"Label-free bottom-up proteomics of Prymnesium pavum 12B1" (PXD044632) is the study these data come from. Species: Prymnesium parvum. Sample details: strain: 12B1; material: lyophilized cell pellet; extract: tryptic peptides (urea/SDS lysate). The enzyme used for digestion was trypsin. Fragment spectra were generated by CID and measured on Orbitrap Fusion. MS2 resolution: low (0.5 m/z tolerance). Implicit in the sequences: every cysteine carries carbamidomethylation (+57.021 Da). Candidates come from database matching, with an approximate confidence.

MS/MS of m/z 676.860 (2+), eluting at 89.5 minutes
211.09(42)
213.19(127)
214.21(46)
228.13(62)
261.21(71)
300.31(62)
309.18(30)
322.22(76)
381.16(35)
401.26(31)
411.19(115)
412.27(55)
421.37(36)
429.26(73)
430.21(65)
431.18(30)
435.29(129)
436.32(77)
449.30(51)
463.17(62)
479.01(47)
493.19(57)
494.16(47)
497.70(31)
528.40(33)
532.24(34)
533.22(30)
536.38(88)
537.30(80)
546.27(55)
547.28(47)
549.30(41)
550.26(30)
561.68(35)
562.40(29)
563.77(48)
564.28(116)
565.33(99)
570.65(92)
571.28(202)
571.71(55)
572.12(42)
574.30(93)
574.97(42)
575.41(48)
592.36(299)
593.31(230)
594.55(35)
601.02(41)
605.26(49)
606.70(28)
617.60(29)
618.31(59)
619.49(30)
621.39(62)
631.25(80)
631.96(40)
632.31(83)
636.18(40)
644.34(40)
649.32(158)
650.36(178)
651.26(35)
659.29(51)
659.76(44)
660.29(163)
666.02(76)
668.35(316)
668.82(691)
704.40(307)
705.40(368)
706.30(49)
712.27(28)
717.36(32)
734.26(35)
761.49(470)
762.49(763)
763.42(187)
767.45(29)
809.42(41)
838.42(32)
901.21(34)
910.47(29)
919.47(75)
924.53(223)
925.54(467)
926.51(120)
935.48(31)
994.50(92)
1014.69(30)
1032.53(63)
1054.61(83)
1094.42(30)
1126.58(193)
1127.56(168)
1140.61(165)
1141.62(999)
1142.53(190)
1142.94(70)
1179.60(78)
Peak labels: y2 +FR 322.22 | y3 +L 435.29 | y4 +T 536.38 | y6 +PA 704.40 | y7 +G 761.49 | y8 +Y 924.53 | y10 +SE 1140.61 | y10^2+ 571.28 | b2 +IV 213.19 | b3 +S 300.31 | b4 +E 429.26 | b5 +Y 592.36 | b6 +G 649.32 | b4-18 411.19 | b5-18 574.30 | b6-18 631.25 | a4 401.26 | a5 564.28 | a6 621.39 | p-18^2+ 668.35 | p-17^2+ 668.82
Proposed peptides:
1) IVSEYGPATLFR [confident]
Explained intensity: 35%; Backbone bonds with an ion: 8 of 11; Organism: Prymnesium parvum; Neutral mass: 1351.705 Da; Order not fixed by the main ion series: I1-V2, P7-A8, F11-R12